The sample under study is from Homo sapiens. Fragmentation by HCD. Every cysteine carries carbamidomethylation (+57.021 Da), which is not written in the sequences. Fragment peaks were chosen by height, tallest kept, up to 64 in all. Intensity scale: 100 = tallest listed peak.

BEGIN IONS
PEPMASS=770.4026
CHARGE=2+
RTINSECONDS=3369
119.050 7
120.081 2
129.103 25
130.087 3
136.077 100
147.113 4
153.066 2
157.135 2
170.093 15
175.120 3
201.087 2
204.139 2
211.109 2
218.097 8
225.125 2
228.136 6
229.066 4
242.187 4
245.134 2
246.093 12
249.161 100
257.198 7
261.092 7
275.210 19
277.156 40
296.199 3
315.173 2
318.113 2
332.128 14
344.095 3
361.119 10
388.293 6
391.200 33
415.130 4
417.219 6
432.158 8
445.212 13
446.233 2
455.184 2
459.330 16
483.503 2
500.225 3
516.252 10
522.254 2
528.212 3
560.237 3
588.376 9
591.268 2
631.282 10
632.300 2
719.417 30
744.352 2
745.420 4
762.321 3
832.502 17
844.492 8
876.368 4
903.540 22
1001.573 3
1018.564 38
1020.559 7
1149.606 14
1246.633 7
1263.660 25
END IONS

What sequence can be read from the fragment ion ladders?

The precursor ion at m/z 770.4026 carries charge 2+, so its neutral mass is 1538.791 Da.

y series, read from the C-terminus, beginning at water plus a proton (19.018):
y1 147.113: +128.095 = K
y2 275.210: +128.097 = K
y3 388.293: +113.083 = L/I
y4 459.330: +71.037 = A
y5 588.376: +129.046 = E
y6 719.417: +131.041 = M
y7 832.502: +113.085 = L/I
y8 903.540: +71.038 = A
y9 1018.564: +115.024 = D
y10 1149.606: +131.042 = M
y11 1263.660: +114.054 = N
Remaining mass between the last y ion and MH+: 276.14 = possibly L/I + Y

For the b series, read from the N-terminus and start from a proton (1.007):
b2 277.156: +276.149 = possibly L/I + Y
b3 391.200: +114.044 = N

The steps fix <276.149>NMDALMEALKK, where a mass stands for residues that they leave open. L = Leu or Ile.

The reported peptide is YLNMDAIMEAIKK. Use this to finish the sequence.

YL weighs 276.147, for the gap of 276.149.
Its calculated mass is 1538.784 Da, and the precursor gives 1538.791.

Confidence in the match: 0.99
What each peak is: 147.113 (y1) | 275.210 (y2) | 388.293 (y3) | 459.330 (y4) | 588.376 (y5) | 719.417 (y6) | 832.502 (y7) | 903.540 (y8) | 1018.564 (y9) | 1149.606 (y10) | 1263.660 (y11) | 277.156 (b2) | 391.200 (b3) | 129.103 (y1-H2O) | 130.087 (y1-NH3) | 257.198 (y2-H2O) | 1246.633 (y11-NH3) | 249.161 (a2) | 201.087 (int(EA)) | 218.097 (int(NM-CO)) | 228.136 (int(LN)) | 242.187 (int(IK)) | 245.134 (int(IM)) | 246.093 (int(NM)) | 261.092 (int(ME)) | 318.113 (int(MDA)) | 332.128 (int(MEA)) | 361.119 (int(NMD)) | 432.158 (int(NMDA)) | 445.212 (int(AIME)) | 136.077 (imm Y)